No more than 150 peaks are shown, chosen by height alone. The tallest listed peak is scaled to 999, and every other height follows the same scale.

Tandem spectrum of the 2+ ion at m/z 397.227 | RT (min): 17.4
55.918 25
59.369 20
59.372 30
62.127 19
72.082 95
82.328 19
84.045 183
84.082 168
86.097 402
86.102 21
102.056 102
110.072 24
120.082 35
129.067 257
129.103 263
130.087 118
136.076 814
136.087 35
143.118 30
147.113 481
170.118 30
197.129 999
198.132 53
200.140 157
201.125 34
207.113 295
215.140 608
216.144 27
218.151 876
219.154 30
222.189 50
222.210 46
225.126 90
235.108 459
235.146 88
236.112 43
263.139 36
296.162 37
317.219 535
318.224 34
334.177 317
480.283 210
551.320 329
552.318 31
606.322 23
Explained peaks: y1+ at 147.113; y2+ at 218.151; y3+ at 317.219; y4+ at 480.283; y5+ at 551.320; y1-H2O+ at 129.103; y1-NH3+ at 130.087; y2-H2O+ at 200.140; y2-NH3+ at 201.125; b2-H2O+ at 225.126; b3-H2O+ at 296.162; a1+ at 102.056; a2+ at 215.140; internal AY-CO at 207.113; internal AY at 235.108; internal YV-CO at 235.146; internal YV at 263.139; internal AYV at 334.177; imm(V) at 72.082; imm(E-H2O) at 84.045; imm(K-NH3) at 84.082; imm(L/I) at 86.097; imm(Y) at 136.076; a2+ M+1 at 216.144; y2+ M+1 at 219.154; internal AY M+1 at 236.112; y3+ M+1 at 318.224; y5+ M+1 at 552.318
Call: EIAYVAK
Conf.: 99%
PTMs: none
Calculated mass: 792.4382 Da
Matched intensity: 80%
Cleavages seen: 5 of 6
From protein: ATP citrate synthase (acl1, A0A8S8ZNB4)
Location: 168-174

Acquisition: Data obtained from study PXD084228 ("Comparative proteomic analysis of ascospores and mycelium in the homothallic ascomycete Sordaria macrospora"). Origin (species): Sordaria macrospora. Recorded for this sample: genotype: wild type; medium: SWG medium. The protein sample was treated with trypsin for digestion. Mass spectrometer: Q Exactive HF. Fragmentation method: HCD.